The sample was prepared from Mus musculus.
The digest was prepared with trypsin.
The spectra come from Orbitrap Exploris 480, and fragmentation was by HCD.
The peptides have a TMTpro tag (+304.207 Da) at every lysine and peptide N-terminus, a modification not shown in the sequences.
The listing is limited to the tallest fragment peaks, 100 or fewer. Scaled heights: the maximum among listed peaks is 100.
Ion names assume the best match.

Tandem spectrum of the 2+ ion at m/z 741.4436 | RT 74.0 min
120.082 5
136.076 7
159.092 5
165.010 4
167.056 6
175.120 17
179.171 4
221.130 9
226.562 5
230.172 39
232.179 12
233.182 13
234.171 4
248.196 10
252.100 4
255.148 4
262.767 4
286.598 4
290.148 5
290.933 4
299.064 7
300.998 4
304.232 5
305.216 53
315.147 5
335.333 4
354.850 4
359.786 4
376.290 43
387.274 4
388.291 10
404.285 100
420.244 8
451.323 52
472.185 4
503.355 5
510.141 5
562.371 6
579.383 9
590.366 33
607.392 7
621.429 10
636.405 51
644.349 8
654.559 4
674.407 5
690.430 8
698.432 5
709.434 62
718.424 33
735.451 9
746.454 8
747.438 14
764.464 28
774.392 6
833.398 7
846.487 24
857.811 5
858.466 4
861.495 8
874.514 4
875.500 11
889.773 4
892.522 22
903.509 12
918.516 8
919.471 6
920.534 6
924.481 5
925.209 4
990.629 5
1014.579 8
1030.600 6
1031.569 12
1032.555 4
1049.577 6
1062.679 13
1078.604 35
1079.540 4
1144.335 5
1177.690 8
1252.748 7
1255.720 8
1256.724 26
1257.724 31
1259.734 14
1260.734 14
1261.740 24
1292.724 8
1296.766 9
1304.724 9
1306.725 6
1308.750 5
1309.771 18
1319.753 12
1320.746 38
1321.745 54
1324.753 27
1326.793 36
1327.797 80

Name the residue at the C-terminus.
Lysine [K].

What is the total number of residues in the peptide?
Its length is 7 residues.

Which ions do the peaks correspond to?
{"404.29": "b(1)", "305.22": "tag ion", "451.32": "y(1)", "636.41": "y(3)", "376.29": "a(1)", "1078.60": "y(6)", "718.42": "b(3)", "590.37": "b(2)", "764.46": "y(4)", "846.49": "b(4)", "892.52": "y(5)", "747.44": "y(4)-NH3", "903.51": "b(5)", "1031.57": "b(6)", "875.50": "y(5)-NH3", "579.38": "y(2)", "746.45": "y(4)-H2O", "690.43": "a(3)", "562.37": "a(2)", "159.09": "immonium W"}

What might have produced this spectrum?
VWQQGQK
Confidence: high
Not ruled out: none in contention